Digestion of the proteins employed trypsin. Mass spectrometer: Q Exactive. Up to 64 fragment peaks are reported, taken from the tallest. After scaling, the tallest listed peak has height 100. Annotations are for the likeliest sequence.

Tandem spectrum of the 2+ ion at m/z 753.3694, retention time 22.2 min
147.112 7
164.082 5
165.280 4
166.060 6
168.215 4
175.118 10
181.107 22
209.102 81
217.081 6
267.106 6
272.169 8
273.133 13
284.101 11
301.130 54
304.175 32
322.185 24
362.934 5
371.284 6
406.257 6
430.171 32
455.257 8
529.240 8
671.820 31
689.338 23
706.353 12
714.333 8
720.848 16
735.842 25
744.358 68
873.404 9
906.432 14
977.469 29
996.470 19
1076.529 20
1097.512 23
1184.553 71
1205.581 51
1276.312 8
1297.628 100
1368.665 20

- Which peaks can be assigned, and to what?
  175.118,y(1)
272.169,y(2)
996.470,y(10)
1097.512,y(11)
1184.553,y(12)
1297.628,y(13)
1368.665,y(14)
209.102,b(2)
322.185,b(3)
304.175,b(3)-H2O
181.107,a(2)
744.358,prec-H2O^2+

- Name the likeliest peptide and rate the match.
  #1 HALSTGSFASTSSPR, 99%

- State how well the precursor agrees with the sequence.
  The error is -1.8 ppm, given a calculated m/z of 753.3708.

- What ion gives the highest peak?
  The annotation at m/z 1297.628 is y(13), which stands for the last 13 residues (LSTGSFASTSSPR), charge 1+.

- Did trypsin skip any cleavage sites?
  Count: 0.